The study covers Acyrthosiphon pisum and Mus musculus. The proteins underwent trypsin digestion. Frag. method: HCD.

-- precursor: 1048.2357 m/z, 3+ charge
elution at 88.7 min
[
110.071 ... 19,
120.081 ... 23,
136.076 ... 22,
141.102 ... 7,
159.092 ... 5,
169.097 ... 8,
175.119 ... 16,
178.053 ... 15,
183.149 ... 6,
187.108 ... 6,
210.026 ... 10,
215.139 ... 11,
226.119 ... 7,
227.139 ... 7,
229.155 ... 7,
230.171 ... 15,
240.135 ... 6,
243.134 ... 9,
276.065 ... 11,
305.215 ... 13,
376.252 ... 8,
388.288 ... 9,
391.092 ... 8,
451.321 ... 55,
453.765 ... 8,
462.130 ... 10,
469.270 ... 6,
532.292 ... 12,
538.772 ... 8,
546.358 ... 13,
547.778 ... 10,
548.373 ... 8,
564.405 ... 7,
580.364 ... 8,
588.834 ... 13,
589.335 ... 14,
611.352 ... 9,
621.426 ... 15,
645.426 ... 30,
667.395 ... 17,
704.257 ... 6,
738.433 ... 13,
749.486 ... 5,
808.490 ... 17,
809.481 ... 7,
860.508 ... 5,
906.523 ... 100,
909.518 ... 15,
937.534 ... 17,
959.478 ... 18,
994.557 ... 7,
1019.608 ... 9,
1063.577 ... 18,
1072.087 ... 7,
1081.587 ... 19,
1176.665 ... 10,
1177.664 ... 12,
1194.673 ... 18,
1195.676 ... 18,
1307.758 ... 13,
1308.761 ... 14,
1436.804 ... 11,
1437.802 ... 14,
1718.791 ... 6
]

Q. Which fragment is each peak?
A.
  136.08 immonium Y
  141.10 PA-CO internal
  169.10 PA internal
  215.14 LE-CO internal
  240.14 PAA internal
  243.13 LE internal
  276.07 DC(+57.02) internal
  305.22 tag ion
  376.25 b(1)
  391.09 DC(+57.02)D internal
  451.32 y(1)
  453.77 y(6) 2+
  462.13 ADC(+57.02)D internal
  469.27 b(5) 2+
  532.29 b(7)-H2O 2+
  546.36 b(2)
  580.36 y(2)
  588.83 b(8)-H2O 2+
  589.34 b(8)-H2O 2+ 13C
  645.43 b(3)
  667.40 y(3)
  738.43 y(4)
  808.49 b(4)
  906.52 y(6)
  937.53 b(5)
  994.56 b(6)
  1019.61 y(7)
  1063.58 b(7)-H2O
  1081.59 b(7)
  1176.67 b(8)-H2O
  1177.66 b(8)-H2O 13C
  1194.67 b(8)
  1195.68 b(8) 13C
  1307.76 b(9)
  1308.76 b(9) 13C
  1436.80 b(10)
  1437.80 b(10) 13C

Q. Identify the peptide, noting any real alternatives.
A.
1. (+304.21)-AK(+42.01)VYEGSILEADC(+57.02)DILIPAASEK(+304.21) - strong